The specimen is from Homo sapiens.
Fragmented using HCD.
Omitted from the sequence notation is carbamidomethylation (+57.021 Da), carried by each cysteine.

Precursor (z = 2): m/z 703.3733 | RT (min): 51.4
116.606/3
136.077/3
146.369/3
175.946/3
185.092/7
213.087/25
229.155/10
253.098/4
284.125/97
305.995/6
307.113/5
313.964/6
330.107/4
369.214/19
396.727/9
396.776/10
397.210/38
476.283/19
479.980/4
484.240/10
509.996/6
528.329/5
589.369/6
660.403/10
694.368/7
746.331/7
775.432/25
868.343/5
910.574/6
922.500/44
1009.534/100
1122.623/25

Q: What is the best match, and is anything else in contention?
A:
* DPALSFDAISTLR [very strong]

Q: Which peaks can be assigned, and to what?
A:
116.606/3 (?)
136.077/3 (?)
146.369/3 (?)
175.946/3 (?)
185.092/7 (a_2)
213.087/25 (b_2)
229.155/10 (?)
253.098/4 (?)
284.125/97 (b_3)
305.995/6 (?)
307.113/5 (?)
313.964/6 (?)
330.107/4 (?)
369.214/19 (a_4)
396.727/9 (?)
396.776/10 (?)
397.210/38 (b_4)
476.283/19 (y_4)
479.980/4 (?)
484.240/10 (b_5)
509.996/6 (?)
528.329/5 (?)
589.369/6 (y_5)
660.403/10 (y_6)
694.368/7 (prec-H2O^2+)
746.331/7 (b_7)
775.432/25 (y_7)
868.343/5 (?)
910.574/6 (?)
922.500/44 (y_8)
1009.534/100 (y_9)
1122.623/25 (y_10)

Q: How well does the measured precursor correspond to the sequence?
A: Calculated m/z: 703.3697; error: +5.1 ppm.